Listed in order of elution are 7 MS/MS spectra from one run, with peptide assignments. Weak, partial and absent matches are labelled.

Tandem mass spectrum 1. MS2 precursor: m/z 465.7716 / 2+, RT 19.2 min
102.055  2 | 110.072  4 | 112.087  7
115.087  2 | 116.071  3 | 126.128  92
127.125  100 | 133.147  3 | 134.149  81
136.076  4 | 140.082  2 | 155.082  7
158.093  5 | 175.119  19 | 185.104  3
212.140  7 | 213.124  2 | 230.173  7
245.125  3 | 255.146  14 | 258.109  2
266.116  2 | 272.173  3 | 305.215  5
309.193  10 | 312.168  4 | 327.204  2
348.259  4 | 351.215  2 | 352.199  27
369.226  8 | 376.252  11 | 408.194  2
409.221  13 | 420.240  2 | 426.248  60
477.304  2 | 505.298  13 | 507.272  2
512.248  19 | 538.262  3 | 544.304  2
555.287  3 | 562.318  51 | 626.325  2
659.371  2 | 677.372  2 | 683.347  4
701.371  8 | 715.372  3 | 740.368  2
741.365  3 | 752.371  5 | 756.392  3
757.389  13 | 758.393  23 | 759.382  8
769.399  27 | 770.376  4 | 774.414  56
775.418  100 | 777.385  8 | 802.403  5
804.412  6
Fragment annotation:
- 175.119: y1
- 272.173: y2
- 369.226: y3
- 426.248: y4
- 351.215: b3
- 562.318: b6
- 659.371: b7
- 158.093: y1-NH3
- 255.146: y2-NH3
- 352.199: y3-NH3
- 409.221: y4-NH3
- 544.304: b6-H2O
- 112.087: immonium R-NH3
First choice: PPRGPGPPR 90%
From protein: DnaJ homolog subfamily C member 14 (Dnajc14, Q921R4); Neutral mass: 929.529 Da

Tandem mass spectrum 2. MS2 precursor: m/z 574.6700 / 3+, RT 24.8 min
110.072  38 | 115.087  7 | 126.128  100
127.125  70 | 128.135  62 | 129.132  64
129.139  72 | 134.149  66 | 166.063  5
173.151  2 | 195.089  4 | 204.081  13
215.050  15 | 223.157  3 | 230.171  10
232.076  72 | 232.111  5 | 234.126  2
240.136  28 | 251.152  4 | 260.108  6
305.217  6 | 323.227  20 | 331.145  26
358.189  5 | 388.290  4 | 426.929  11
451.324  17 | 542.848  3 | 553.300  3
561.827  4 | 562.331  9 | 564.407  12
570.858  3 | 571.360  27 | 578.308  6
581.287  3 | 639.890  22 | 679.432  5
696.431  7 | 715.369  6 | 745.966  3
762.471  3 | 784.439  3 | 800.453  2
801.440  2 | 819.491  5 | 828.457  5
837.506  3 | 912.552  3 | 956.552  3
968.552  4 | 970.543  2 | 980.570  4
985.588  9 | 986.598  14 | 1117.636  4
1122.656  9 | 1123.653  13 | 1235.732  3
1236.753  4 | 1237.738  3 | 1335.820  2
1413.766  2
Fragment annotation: none made
First choice: GPLVGIGPTSTPRASRR 30%; or another sequence or form 70%
Neutral mass: 1720.988 Da

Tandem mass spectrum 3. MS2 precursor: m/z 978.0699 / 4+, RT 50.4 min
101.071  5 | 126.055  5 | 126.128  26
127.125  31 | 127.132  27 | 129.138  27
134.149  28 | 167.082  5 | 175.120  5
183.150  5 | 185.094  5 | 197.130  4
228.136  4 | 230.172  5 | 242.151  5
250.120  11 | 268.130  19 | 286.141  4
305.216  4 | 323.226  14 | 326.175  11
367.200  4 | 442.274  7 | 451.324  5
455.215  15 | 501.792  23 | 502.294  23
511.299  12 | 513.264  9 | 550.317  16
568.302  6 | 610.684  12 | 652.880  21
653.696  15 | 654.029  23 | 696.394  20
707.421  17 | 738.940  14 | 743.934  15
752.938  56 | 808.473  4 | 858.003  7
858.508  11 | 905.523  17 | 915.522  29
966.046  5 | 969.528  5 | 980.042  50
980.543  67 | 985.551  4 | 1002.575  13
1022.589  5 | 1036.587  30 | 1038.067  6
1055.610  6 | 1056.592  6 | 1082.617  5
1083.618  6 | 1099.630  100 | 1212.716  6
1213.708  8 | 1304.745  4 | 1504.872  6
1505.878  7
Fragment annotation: none made
First choice: no confident match
Neutral mass: 3908.250 Da

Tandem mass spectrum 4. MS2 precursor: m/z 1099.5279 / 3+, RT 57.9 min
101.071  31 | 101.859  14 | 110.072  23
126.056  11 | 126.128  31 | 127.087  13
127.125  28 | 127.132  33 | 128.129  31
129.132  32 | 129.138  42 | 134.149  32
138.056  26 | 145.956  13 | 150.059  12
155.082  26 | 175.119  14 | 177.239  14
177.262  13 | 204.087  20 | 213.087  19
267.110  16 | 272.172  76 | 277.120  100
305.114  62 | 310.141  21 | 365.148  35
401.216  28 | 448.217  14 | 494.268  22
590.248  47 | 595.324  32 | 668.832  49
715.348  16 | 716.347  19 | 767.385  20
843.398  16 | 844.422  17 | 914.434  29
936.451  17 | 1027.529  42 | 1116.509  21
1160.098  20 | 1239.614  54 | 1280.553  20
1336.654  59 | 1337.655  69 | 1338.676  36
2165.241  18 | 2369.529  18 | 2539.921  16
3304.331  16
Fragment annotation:
- 175.119: y1
- 272.172: y2
- 401.216: y3
- 715.348: y6
- 843.398: y7
- 914.434: y8
- 1027.529: y9
- 1239.614: y11
- 1336.654: y12
- 668.832: y12++
- 305.114: b2
- 590.248: b5
- 1116.509: b9
- 277.120: a2
- 127.087: internal GP-CO
- 155.082: internal GP
- 213.087: internal PD
- 267.110: internal EH
- 310.141: internal PPD
- 101.071: immonium Q
- 110.072: immonium H
- 1337.655: y12 13C
First choice: (+26.02)-DYLGDFIEHYAQLGPSQPPDLAQAQDEPR 40%; or another sequence or form 60%
Neutral mass: 3295.562 Da

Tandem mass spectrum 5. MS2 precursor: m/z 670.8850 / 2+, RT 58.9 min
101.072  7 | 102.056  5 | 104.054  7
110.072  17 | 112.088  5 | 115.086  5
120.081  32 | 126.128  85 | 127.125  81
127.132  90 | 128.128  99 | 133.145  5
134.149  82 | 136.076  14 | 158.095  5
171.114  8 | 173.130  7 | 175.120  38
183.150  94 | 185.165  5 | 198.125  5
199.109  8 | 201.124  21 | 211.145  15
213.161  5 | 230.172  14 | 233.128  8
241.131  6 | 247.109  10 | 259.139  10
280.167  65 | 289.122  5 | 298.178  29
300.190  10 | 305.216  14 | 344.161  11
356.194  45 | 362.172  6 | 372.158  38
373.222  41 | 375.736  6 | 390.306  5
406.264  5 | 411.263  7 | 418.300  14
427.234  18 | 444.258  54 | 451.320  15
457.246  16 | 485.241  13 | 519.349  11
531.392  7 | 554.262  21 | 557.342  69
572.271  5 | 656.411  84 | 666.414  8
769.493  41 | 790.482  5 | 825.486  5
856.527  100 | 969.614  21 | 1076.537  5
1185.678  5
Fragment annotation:
- 175.120: y1
- 373.222: y3
- 444.258: y4
- 557.342: y5
- 656.411: y6
- 769.493: y7
- 856.527: y8
- 969.614: y9
- 372.158: b3
- 485.241: b4
- 572.271: b5
- 158.095: y1-NH3
- 259.139: y2-NH3
- 356.194: y3-NH3
- 427.234: y4-NH3
- 554.262: b5-H2O
- 247.109: a2
- 344.161: a3
- 457.246: a4
- 280.167: internal PIS-H2O
- 298.178: internal PIS
- 300.190: internal SLV
- 411.263: internal PISL
- 112.088: immonium R-NH3
- 136.076: immonium Y
First choice: Q(-17.03)YPISLVLAPTR 70%; or another sequence or form 30%
Neutral mass: 1339.755 Da

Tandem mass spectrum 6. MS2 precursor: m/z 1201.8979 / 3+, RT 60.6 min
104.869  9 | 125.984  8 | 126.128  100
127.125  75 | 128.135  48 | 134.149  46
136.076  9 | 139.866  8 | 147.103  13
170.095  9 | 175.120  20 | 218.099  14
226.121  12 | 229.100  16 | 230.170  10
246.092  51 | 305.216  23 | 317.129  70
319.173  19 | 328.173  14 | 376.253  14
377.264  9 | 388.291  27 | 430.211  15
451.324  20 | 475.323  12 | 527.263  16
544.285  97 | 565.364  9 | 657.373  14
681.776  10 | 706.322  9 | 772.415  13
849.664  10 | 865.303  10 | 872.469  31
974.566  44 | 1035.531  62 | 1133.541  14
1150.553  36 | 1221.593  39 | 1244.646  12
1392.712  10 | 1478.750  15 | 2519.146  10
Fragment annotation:
- 175.120: y1
- 319.173: y3
- 544.285: y5
- 657.373: y6
- 872.469: y8
- 1035.531: y9
- 1150.553: y10
- 1221.593: y11
- 1478.750: y14
- 246.092: b2
- 317.129: b3
- 430.211: b4
- 706.322: b6
- 527.263: y5-NH3
- 1133.541: y10-NH3
- 218.099: a2
- 226.121: internal PQ
- 229.100: internal PM
- 328.173: internal PMV
- 136.076: immonium Y
First choice: NMALFEEEMDTSPMVSSLLSGLAN(+0.98)YTNLPQGSR 90%
From protein: Solute carrier family 12 member 5 (Slc12a5, Q91V14); Neutral mass: 3602.672 Da

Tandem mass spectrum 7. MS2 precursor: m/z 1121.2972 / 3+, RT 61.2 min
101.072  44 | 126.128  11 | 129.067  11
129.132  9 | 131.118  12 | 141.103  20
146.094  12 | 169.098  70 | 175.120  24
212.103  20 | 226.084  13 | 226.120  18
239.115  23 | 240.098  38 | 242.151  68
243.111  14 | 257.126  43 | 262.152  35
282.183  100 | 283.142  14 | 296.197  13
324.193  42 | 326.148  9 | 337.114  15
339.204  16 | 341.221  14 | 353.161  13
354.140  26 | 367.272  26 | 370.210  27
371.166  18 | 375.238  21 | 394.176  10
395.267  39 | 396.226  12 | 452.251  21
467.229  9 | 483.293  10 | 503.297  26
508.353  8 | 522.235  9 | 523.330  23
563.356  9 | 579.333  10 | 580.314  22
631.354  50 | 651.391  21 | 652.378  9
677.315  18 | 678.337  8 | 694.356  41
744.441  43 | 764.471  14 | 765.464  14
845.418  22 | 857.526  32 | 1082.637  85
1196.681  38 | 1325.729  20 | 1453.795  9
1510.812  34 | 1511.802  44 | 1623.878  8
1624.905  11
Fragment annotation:
- 175.120: y1
- 262.152: y2
- 375.238: y3
- 503.297: y4
- 631.354: y5
- 744.441: y6
- 857.526: y7
- 1082.637: y9
- 1196.681: y10
- 1325.729: y11
- 1453.795: y12
- 1510.812: y13
- 1623.878: y14
- 341.221: b3
- 452.251: b4
- 580.314: b5
- 694.356: b6
- 324.193: b3-NH3
- 845.418: b8-NH3
- 101.072: a1
- 141.103: internal PA-CO
- 169.098: internal PA
- 212.103: internal NP
- 226.120: internal PQ
- 240.098: internal Q(-17.03)Q
- 242.151: internal LQ
- 243.111: internal QN
- 257.126: internal QQ
- 282.183: internal PAL
- 283.142: internal NPA
- 339.204: internal PQL
- 354.140: internal Q(-17.03)QN
- 370.210: internal LQQ
- 395.267: internal PALL
- 396.226: internal NPAL
- 467.229: internal IQ(-17.03)QN
- 483.293: internal LLQQ
- 523.330: internal PALLQ
- 563.356: internal PALLPA
- 651.391: internal PALLQQ
First choice: QVIQ(-17.03)QNPALLPALLQQLGQENPQLLQQISR 20%; or QVIQQN(-17.03)PALLPALLQQLGQENPQLLQQISR 20%; or QVIQQ(-17.03)NPALLPALLQQLGQENPQLLQQISR 20%; or another sequence or form 40%
Localization is not certain.
Neutral mass: 3360.870 Da

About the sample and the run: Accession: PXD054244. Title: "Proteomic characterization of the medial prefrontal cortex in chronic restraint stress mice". The biological source of the sample is Mus musculus. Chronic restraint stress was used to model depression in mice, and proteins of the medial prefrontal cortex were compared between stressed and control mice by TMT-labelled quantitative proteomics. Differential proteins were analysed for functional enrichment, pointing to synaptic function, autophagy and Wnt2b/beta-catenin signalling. Sample details: material: medial prefrontal cortex. Cleaved with trypsin. Instrument = Orbitrap Fusion Lumos.